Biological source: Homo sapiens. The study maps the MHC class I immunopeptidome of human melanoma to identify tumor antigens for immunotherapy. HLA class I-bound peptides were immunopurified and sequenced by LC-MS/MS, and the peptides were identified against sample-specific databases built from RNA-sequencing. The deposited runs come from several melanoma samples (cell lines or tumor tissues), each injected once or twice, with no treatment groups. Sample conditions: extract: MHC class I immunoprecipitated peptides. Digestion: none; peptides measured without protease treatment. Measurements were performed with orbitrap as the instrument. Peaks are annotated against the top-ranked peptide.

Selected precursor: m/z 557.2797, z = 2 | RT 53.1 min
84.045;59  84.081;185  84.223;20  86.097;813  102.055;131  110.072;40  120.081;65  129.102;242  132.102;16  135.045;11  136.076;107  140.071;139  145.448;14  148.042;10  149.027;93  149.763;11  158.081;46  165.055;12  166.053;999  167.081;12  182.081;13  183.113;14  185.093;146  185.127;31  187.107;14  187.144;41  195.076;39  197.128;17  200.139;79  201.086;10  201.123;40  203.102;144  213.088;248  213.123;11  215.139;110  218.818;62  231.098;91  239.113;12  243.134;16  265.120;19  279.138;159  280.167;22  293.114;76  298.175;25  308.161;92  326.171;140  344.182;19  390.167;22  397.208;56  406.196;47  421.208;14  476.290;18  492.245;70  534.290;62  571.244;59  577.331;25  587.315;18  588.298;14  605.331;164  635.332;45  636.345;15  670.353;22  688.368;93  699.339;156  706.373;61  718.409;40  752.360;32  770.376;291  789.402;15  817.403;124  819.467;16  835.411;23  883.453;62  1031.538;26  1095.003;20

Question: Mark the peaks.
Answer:
* 166.053 = y1 +M[Oxidation]
* 279.138 = y2 +I
* 571.244 = y4 +YE
* 699.339 = y5 +K
* 770.376 = y6 +A
* 883.453 = y7 +I
* 231.098 = b2 +ET
* 344.182 = b3 +I
* 706.373 = b6 +AKY
* 148.042 = y1-H2O
* 215.139 = y2-CH4SO
* 390.167 = y3-H2O
* 752.360 = y6-H2O
* 819.467 = y7-CH4SO
* 213.088 = b2-H2O
* 326.171 = b3-H2O
* 397.208 = b4-H2O
* 688.368 = b6-H2O
* 817.403 = b7-H2O
* 102.055 = a1
* 203.102 = a2
* 185.127 = int. IA
* 200.139 = int. AK
* 243.134 = int. EI
* 265.120 = int. YE-CO
* 293.114 = int. YE
* 406.196 = int. YEI
* 421.208 = int. KYE
* 476.290 = int. IAKY
* 492.245 = int. AKYE
* 534.290 = int. KYEI
* 84.045 = immonium E-H2O
* 84.081 = immonium K-NH3
* 86.097 = immonium L/I
* 136.076 = immonium Y

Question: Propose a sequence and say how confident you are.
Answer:
1. ETIAKYEIM[Oxidation] [near certain, 99%]

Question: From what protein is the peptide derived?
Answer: Vacuolar protein sorting-associated protein 26A (VPS26A, O75436), residues 228 to 236.

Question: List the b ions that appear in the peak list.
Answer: b2, b3 and b6.

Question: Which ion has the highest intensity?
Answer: The peak at m/z 166.053 comes from y1, that is, the last residue (M), charge 1+.

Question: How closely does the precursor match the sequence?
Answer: Referenced to the computed m/z of 557.2785, the error is +2.2 ppm.